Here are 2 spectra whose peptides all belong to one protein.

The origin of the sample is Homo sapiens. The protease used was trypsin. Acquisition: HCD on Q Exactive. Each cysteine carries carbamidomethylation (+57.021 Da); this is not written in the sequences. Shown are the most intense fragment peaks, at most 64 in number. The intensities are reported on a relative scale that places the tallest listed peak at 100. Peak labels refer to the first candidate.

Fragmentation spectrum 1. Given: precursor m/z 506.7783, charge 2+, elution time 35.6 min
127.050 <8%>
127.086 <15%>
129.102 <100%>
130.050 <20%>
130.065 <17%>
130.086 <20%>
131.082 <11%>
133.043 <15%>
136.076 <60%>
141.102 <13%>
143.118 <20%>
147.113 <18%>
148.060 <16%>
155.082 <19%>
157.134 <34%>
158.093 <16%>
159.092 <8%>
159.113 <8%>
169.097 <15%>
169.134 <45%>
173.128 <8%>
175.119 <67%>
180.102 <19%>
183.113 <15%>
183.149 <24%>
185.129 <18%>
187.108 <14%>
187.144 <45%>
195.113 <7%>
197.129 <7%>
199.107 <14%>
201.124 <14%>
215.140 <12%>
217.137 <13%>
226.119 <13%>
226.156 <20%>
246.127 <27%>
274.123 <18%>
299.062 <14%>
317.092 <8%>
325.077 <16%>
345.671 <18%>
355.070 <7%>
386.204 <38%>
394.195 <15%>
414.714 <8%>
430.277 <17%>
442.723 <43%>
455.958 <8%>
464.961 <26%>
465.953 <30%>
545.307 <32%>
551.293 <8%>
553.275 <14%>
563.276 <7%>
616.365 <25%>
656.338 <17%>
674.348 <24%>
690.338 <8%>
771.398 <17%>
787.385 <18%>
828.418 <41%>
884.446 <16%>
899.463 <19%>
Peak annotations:
175.119: y1
430.277: y4
545.307: y5
674.348: y6
771.398: y7
386.204: y7^2+
828.418: y8
414.714: y8^2+
899.463: y9
185.129: b2
158.093: y1-NH3
656.338: y6-H2O
157.134: a2
226.119: int AGP
Candidate peptides:
  LAGPEDALAR (confidence 99%)

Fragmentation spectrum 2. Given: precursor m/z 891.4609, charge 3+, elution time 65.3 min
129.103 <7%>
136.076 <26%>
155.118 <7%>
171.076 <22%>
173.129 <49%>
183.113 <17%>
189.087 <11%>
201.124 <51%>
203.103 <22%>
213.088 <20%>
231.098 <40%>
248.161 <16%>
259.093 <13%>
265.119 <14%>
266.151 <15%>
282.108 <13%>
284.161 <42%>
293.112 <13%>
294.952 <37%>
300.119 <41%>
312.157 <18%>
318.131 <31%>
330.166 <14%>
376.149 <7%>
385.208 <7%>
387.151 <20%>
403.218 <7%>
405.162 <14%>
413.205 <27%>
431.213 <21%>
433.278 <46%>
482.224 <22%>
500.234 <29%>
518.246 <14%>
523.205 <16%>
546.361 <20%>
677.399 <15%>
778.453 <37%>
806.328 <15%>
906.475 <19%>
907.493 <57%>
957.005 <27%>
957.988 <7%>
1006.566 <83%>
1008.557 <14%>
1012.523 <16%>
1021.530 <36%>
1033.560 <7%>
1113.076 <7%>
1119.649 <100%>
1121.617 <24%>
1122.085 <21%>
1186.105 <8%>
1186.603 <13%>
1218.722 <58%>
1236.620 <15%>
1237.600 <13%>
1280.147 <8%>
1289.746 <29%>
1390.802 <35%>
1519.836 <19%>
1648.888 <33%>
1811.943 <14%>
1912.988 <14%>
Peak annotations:
248.161: y2
433.278: y4
546.361: y5
677.399: y6
778.453: y7
907.493: y8
1006.566: y9
1119.649: y10
1218.722: y11
1289.746: y12
1390.802: y13
1519.836: y14
1648.888: y15
1811.943: y16
906.475: y16^2+
1912.988: y17
957.005: y17^2+
1021.530: y18^2+
1186.105: y21^2+
1236.620: y22^2+
1280.147: y23^2+
201.124: b2
431.213: b4
518.246: b5
129.103: y1-H2O
1012.523: y18-H2O^2+
1113.076: y20-NH3^2+
183.113: b2-H2O
284.161: b3-H2O
413.205: b4-H2O
500.234: b5-H2O
173.129: a2
403.218: a4
171.076: int ST-H2O
189.087: int ST
203.103: int TE-CO
213.088: int TE-H2O
231.098: int TE
259.093: int EE
265.119: int TY
293.112: int YE
300.119: int STE-H2O
312.157: int ESI-H2O
318.131: int STE
330.166: int ESI
405.162: int STES
523.205: int Q[Deamidated]TYE
136.076: imm. Y
1186.603: y21^2+ isotope
Candidate peptides:
  ISTESIQ[Deamidated]TYEETAVIVETMIGKTK (confidence 99%)

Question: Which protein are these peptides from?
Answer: Filensin (BFSP1, Q12934).

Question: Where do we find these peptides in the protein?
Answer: LAGPEDALAR (81-90), ISTESIQTYEETAVIVETMIGKTK (631-654).

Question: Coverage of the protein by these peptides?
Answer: Together they cover 34 out of 665 residues (5%).